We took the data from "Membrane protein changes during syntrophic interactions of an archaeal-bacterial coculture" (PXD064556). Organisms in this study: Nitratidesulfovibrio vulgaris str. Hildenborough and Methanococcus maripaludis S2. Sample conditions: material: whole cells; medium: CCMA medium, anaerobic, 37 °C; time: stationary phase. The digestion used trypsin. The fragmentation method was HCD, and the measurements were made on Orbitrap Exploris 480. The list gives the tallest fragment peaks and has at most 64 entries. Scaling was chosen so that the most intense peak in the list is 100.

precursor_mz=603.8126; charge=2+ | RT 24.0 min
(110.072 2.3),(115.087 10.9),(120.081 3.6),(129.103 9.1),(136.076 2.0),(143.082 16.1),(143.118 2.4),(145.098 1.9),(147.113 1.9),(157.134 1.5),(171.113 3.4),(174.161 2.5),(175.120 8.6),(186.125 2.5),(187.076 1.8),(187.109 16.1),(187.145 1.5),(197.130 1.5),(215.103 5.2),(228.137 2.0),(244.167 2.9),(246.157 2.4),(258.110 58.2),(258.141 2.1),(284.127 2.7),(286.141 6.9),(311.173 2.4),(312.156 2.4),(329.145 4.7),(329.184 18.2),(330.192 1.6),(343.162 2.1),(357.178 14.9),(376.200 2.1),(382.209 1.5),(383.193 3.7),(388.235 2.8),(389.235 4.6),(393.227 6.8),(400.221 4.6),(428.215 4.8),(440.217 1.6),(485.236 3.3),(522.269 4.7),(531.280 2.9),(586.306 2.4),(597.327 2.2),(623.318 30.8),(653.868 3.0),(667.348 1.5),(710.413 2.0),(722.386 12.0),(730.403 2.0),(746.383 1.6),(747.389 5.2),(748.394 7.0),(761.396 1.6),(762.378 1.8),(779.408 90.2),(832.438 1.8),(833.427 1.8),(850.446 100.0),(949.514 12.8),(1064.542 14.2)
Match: AADVAGVTEFAR
Est. probability: 0.99
Mods: none
Chemical formula: C52H83N15O18
Precursor error: +5.5 ppm
Explained intensity: 83%
Bond coverage: 10 of 11
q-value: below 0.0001
Protein: ABC transporter, ATP-binding protein/permease protein (DVU_1017, Q72DB2)
Residues: 634-645
Precursor neutral mass: 1205.611 Da
Fragment ions:
- 115.087: a2
- 120.081: imm. F
- 143.082: b2
- 143.118: internal VA-CO
- 171.113: internal VA
- 175.120: y1
- 187.109: internal DV-CO
- 215.103: internal DV
- 228.137: internal VAG
- 246.157: y2
- 258.110: b3
- 286.141: internal ADV
- 329.184: a4
- 343.162: internal DVAG
- 357.178: b4
- 376.200: y3-NH3
- 393.227: y3
- 400.221: a5
- 428.215: b5
- 485.236: b6
- 522.269: y4
- 623.318: y5
- 667.348: b8-H2O
- 722.386: y6
- 761.396: y7-H2O
- 762.378: y7-NH3
- 779.408: y7
- 832.438: y8-H2O
- 850.446: y8
- 949.514: y9
- 1064.542: y10